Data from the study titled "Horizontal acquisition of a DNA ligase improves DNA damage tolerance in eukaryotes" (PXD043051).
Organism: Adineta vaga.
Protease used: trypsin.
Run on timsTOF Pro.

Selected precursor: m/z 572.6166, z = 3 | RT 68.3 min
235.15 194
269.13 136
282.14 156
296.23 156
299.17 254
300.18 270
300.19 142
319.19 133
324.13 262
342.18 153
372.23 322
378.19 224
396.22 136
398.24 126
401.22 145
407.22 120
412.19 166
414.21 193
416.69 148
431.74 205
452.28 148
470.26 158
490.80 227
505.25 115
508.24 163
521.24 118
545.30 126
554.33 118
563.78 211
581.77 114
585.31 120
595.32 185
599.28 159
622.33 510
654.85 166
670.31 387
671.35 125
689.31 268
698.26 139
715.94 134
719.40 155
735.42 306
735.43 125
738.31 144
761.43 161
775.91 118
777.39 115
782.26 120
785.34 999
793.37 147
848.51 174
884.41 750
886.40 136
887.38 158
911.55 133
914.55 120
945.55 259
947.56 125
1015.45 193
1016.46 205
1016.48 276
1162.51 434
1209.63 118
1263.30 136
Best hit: GVNAIVFMVDAADHEK
Probability: 90%
Mods: none
Monoisotopic mass: 1714.8349 Da
Mass error: -4.0 ppm
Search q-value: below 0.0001
Precursor neutral mass: 1714.828 Da
Order not shown by the fragments: G1-A4, I5-V6, A12-K16
Assignments: {"599.28": "y5", "670.31": "y6", "785.34": "y7", "884.41": "y8", "1015.45": "y9", "508.24": "y9++", "1162.51": "y10", "581.77": "y10++", "342.18": "b4", "554.33": "b6", "299.17": "internal NAI", "324.13": "internal ADH", "378.19": "internal VFM", "398.24": "internal VNAI", "1016.46": "y9 iso1"}